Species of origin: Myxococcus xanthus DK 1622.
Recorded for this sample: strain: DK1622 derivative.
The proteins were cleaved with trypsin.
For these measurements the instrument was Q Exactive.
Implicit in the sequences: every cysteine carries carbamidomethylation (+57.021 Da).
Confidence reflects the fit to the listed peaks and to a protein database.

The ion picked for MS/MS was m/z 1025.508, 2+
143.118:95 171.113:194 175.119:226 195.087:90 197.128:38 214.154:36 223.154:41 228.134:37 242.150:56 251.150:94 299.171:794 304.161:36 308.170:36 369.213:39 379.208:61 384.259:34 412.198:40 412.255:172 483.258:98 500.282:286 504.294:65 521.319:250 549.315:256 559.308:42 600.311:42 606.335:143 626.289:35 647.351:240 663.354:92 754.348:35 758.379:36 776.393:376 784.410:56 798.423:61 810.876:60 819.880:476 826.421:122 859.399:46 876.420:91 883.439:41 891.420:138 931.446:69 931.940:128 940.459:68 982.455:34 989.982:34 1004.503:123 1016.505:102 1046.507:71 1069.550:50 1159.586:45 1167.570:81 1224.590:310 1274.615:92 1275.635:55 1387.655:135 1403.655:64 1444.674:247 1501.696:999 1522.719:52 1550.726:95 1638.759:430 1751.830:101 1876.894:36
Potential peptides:
1. AVQLHGGYGYIDEFPVER | almost certain
Modifications: none
Formula: C94H136N24O28
Backbone bonds with an ion: 16 of 17
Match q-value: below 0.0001
Protein's organism: Myxococcus xanthus
Neutral mass: 2049.001 Da
Peak identities: [(143.118, "a(2)"), (171.113, "b(2)"), (175.119, "y(1)"), (195.087, "int HG"), (197.128, "int PV"), (214.154, "int QL-CO"), (223.154, "int LH-CO"), (228.134, "int VQ"), (242.150, "int QL"), (251.150, "int LH"), (299.171, "b(3)"), (304.161, "y(2)"), (308.170, "int LHG"), (379.208, "int QLH"), (384.259, "a(4)"), (412.255, "b(4)"), (483.258, "y(4)-NH3"), (500.282, "y(4)"), (521.319, "a(5)"), (549.315, "b(5)"), (606.335, "b(6)"), (647.351, "y(5)"), (663.354, "b(7)"), (758.379, "y(6)-H2O"), (776.393, "y(6)"), (798.423, "a(8)"), (810.876, "y(14)-H2O(2+)"), (819.880, "y(14)(2+)"), (826.421, "b(8)"), (876.420, "y(15)(2+)"), (883.439, "b(9)"), (891.420, "y(7)"), (931.446, "y(16)-H2O(2+)"), (931.940, "y(16)-NH3(2+)"), (940.459, "y(16)(2+)"), (989.982, "y(17)(2+)"), (1004.503, "y(8)"), (1016.505, "prec-H2O(2+)"), (1046.507, "b(10)"), (1159.586, "b(11)"), (1167.570, "y(9)"), (1224.590, "y(10)"), (1274.615, "b(12)"), (1387.655, "y(11)"), (1403.655, "b(13)"), (1444.674, "y(12)"), (1501.696, "y(13)"), (1550.726, "b(14)"), (1638.759, "y(14)"), (1751.830, "y(15)")]